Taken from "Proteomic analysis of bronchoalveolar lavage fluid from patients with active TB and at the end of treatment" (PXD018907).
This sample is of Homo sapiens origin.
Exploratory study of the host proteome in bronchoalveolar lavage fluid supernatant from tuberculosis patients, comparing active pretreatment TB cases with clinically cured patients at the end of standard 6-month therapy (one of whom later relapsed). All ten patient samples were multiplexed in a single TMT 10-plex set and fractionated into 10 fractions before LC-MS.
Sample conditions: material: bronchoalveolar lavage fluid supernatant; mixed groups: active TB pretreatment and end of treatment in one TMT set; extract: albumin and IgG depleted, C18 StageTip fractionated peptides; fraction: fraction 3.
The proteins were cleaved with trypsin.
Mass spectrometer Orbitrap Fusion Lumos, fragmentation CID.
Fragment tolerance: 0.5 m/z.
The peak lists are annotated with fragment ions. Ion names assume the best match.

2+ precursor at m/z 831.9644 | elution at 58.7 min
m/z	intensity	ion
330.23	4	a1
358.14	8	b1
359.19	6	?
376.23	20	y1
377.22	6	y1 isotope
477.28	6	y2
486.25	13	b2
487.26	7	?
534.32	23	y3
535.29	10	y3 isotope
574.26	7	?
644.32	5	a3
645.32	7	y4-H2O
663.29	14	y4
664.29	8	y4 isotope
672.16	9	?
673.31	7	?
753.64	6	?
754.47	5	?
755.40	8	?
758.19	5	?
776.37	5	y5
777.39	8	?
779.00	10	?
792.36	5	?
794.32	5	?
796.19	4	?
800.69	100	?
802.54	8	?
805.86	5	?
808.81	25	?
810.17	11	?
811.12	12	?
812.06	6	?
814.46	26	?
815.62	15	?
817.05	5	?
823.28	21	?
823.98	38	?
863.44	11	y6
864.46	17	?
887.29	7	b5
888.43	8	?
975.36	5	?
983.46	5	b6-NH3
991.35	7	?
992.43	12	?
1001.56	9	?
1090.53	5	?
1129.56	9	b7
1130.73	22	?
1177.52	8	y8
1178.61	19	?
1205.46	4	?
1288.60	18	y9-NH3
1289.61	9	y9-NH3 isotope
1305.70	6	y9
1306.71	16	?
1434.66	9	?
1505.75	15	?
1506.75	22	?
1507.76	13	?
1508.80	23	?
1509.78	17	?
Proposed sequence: [TMT6plex]-QQWQSIEGTK[TMT6plex] - secure
PTMs: a TMT 6/10/11-plex tag on the N-terminus and a TMT 6/10/11-plex tag on K10; Formula: C68[13C]8H121N17[15N]2O22; Calculated monoisotopic mass: 1661.9143 Da; Cleavages seen: 8 of 9; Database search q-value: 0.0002; Protein: Paired immunoglobulin-like type 2 receptor alpha (PILRA, Q9UKJ1); Location: 137-146; Organism: Homo sapiens; Neutral mass: 1661.914 Da; Order taken from the database: W3-Q4